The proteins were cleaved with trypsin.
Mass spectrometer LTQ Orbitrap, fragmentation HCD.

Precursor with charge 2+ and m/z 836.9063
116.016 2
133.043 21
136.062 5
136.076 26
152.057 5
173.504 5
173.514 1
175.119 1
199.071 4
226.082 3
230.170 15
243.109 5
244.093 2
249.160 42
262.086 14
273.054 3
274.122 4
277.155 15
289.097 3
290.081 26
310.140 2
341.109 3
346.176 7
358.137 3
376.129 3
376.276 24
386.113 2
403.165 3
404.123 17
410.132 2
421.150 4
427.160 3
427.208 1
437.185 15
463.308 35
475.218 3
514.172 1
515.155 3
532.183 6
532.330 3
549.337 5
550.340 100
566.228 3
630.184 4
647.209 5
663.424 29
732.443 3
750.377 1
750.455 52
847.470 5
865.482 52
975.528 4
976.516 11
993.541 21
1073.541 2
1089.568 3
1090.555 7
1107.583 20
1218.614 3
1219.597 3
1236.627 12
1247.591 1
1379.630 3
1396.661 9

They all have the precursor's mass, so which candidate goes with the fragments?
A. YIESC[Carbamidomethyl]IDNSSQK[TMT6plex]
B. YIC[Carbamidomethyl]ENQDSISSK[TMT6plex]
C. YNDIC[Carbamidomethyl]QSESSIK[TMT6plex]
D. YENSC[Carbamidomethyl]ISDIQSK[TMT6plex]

B, peptide YIC[Carbamidomethyl]ENQDSISSK[TMT6plex]. Counting the matched b and y ions gives 3 for A, 13 for B, 2 for C and 2 for D.

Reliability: 99%
Identified fragments:
376.28	y1
463.31	y2
550.34	y3
663.42	y4
750.46	y5
865.48	y6
993.54	y7
1107.58	y8
1236.63	y9
1396.66	y10
277.16	b2
437.19	b3
566.23	b4
532.33	y3-H2O
732.44	y5-H2O
847.47	y6-H2O
975.53	y7-H2O
976.52	y7-NH3
1089.57	y8-H2O
1090.56	y8-NH3
1218.61	y9-H2O
1219.60	y9-NH3
1379.63	y10-NH3
249.16	a2
226.08	int. EN-H2O
243.11	int. NQ
244.09	int. EN
262.09	int. C[Carbamidomethyl]E-CO
274.12	int. IC[Carbamidomethyl]
290.08	int. C[Carbamidomethyl]E
358.14	int. NQD
386.11	int. C[Carbamidomethyl]EN-H2O
403.17	int. IC[Carbamidomethyl]E
404.12	int. C[Carbamidomethyl]EN
532.18	int. C[Carbamidomethyl]ENQ
133.04	immonium C(cam)
136.08	immonium Y
230.17	whole tag